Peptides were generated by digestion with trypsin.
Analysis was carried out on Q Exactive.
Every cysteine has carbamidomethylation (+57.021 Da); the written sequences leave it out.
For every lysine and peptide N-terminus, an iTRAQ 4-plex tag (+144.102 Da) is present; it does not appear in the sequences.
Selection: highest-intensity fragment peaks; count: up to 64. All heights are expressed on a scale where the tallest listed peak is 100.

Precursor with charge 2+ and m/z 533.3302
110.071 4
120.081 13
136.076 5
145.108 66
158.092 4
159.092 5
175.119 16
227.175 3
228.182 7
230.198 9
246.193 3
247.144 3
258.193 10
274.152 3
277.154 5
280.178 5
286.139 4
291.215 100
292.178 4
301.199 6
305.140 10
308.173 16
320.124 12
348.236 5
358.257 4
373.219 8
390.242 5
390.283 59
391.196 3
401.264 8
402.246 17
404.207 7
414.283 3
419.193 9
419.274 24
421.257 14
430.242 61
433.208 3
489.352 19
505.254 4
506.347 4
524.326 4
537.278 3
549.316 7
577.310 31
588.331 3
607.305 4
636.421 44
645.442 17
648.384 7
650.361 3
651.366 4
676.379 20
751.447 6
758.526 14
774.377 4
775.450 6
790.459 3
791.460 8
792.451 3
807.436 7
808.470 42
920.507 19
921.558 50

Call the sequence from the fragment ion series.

Given a precursor m/z of 533.3302 and a charge of 2+, the neutral mass equals 1064.646 Da.

y series, read from the C-terminus, beginning at water plus a proton (19.018):
y1 291.215: +272.197 = K(+144.10)
y2 390.283: +99.068 = V
y3 489.352: +99.069 = V
y4 636.421: +147.069 = F
y5 751.447: +115.026 = D
y6 808.470: +57.023 = G
Whole peptide (MH+) minus the last y ion: 257.18 = L/I with the terminal +144.10

Reading from the N-terminal end, the b series starts at a proton (1.007):
b1 258.193: +257.186 = L/I with the terminal +144.10
b3 430.242: +172.049 = a gap that fits D + G (order open)
b4 577.310: +147.068 = F
b5 676.379: +99.069 = V
b6 775.450: +99.071 = V
How far from the last b ion to MH+ minus water? 272.19 = K(+144.10)

IGDFVVK matches; calculated mass 1064.647 Da. The mass differences alone cannot distinguish L from I.

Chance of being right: 99%
Ions assigned:
y1+	291.215
y2+	390.283
y3+	489.352
y4+	636.421
y5+	751.447
y6+	808.470
b1+	258.193
b3+	430.242
b4+	577.310
b5+	676.379
b6+	775.450
y6-H2O+	790.459
a1+	230.198
a3+	402.246
a4+	549.316
a5+	648.384
parent-H2O++	524.326
FV internal	247.144
GDF internal	320.124
GDFV internal	419.193
F immonium	120.081
whole tag	145.108